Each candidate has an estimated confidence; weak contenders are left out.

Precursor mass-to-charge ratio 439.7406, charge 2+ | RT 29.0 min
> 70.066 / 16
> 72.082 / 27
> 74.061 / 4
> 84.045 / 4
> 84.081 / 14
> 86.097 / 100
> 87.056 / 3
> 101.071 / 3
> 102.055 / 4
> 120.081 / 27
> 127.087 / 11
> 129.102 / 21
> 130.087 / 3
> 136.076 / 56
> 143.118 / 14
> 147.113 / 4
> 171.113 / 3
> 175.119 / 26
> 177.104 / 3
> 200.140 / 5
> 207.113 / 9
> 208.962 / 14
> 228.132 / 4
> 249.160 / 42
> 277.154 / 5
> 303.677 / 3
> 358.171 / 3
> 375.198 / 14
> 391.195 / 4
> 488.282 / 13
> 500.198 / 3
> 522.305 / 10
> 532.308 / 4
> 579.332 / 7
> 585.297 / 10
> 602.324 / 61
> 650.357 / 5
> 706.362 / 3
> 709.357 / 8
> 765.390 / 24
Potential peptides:
- LYNIAER - 99%
Formula: C39H63N11O12
Theoretical neutral mass: 877.4658 Da
Precursor mass error: +1.0 ppm
Explained intensity: 64%
Backbone bonds with an ion: 5 of 6
Observed mass: 877.467 Da
Ions assigned:
  84.045 Imm-E-H2O
  86.097 Imm-L/I
  87.056 Imm-N
  102.055 Imm-E
  136.076 Imm-Y
  175.119 y1
  200.140 NI-CO internal
  228.132 NI internal
  249.160 a2
  277.154 b2
  358.171 y3-NH3
  375.198 y3
  391.195 b3
  488.282 y4
  585.297 y5-NH3
  602.324 y5
  765.390 y6

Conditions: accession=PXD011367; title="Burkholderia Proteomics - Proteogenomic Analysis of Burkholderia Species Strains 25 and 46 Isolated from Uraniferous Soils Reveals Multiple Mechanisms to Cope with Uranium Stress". This one is from Burkholderia sp. H5.7(2011). Sample conditions: strain: SRS-46; genome: SAMN08567954; material: cells; treatment: uranyl nitrate; dose: 1000 µM uranium; time: 1 day; medium: 4 M medium with 0.04% yeast extract. Digest: trypsin. Source instrument: Q Exactive.